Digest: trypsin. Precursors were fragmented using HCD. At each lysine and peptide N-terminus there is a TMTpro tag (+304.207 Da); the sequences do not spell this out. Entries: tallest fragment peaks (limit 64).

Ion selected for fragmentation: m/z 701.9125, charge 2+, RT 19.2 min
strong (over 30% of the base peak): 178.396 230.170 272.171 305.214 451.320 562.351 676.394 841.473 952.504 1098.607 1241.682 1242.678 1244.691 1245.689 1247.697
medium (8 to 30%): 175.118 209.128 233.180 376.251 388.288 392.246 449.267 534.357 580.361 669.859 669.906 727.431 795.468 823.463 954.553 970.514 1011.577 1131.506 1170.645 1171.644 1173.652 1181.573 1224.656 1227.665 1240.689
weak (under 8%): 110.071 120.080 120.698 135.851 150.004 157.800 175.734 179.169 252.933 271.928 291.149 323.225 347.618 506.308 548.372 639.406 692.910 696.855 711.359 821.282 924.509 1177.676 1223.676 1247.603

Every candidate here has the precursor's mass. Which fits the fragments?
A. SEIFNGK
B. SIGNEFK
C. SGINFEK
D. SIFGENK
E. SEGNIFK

Option C.

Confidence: confident, 99%
Peak annotations: 451.320 y(1) | 952.504 b(6) | 841.473 y(4) | 676.394 b(4) | 562.351 b(3) | 305.214 tag ion | 1011.577 y(6) | 534.357 a(3) | 449.267 b(2) | 823.463 b(5) | 392.246 b(1) | 727.431 y(3) | 795.468 a(5) | 580.361 y(2) | 954.553 y(5) | 924.509 a(6) | 692.910 precursor-H2O++ | 120.080 immonium F